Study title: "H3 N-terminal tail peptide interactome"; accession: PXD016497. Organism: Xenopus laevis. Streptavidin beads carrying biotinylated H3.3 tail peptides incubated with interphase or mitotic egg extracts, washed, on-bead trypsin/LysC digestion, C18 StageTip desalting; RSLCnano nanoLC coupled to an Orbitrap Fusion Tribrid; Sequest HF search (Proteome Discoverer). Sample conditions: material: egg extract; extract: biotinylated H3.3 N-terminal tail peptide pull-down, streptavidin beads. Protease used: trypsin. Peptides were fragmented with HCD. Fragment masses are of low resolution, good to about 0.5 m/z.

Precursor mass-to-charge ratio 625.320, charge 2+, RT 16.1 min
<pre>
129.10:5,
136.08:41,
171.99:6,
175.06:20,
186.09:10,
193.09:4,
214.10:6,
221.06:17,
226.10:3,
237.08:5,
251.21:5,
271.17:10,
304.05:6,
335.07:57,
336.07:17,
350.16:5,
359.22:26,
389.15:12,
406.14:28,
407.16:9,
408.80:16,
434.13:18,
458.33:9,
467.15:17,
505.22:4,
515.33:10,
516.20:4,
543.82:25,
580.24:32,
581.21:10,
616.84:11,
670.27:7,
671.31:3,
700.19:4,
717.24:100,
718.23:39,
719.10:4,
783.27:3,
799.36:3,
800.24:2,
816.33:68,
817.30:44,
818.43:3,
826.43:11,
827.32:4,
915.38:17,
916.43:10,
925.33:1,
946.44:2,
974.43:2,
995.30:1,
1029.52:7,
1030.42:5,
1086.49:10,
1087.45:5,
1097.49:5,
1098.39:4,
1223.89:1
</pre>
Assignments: y1 (175.06), a2 (193.09), b2 (221.06), y2 (304.05), b3 (335.07), y5-18^2+ (350.16), y5^2+ (359.22), a4 (406.14), y6^2+ (408.80), b4 (434.13), y7^2+ (458.33), y3 (467.15), a5 (505.22), y8^2+ or b5-18 (515.33), y9^2+ (543.82), y4 (580.24), y4 iso1 (581.21), b6 (670.27), b6 iso1 (671.31), y5-17 (700.19), y5 (717.24), y5 iso1 (718.23), b7 (783.27), y6-17 (799.36), y6-17 iso1 (800.24), y6 (816.33), y6 iso1 (817.30), y7 (915.38), y7 iso1 (916.43), b8 (946.44), y8 (1029.52), y8 iso1 (1030.42), y9 (1086.49), y9 iso1 (1087.45)
Leading candidate: YGNVVHLYER 99%
Modifications: none
Chemical formula: C57H84N16O16
Calculated mass: 1248.6251 Da
Backbone bonds with an ion: 9 of 9
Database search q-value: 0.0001
Observed mass: 1248.625 Da